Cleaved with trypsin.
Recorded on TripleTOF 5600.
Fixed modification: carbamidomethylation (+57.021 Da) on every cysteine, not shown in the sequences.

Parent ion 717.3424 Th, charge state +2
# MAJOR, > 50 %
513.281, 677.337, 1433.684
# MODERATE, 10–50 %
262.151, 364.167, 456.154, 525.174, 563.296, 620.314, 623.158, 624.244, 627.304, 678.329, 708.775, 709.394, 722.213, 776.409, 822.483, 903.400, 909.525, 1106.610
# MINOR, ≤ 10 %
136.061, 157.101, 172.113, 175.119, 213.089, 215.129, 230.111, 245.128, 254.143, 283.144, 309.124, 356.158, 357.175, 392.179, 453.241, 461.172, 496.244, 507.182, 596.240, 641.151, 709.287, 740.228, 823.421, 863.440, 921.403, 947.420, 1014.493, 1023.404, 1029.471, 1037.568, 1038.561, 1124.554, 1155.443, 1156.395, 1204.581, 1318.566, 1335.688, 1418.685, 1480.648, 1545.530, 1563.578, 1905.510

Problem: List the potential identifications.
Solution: TQS[Phospho]GASLPVPPSGR [99%]

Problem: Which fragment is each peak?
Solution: [(175.119, "y1"), (213.089, "b2-NH3"), (230.111, "b2"), (356.158, "b4-H3PO4"), (496.244, "y5-NH3"), (513.281, "y5"), (525.174, "b5"), (627.304, "b7-H3PO4"), (709.394, "y7"), (822.483, "y8"), (823.421, "b9-H3PO4"), (903.400, "b9-H2O"), (909.525, "y9"), (921.403, "b9"), (1037.568, "y11"), (1106.610, "y12-H3PO4"), (1204.581, "y12"), (1433.684, "p")]

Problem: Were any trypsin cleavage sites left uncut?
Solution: No.

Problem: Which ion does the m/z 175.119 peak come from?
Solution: That's y1 at m/z 175.119, in other words the last residue (R), charge 1+.

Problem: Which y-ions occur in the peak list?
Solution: y1, y5, y7, y8, y9, y11 and y12.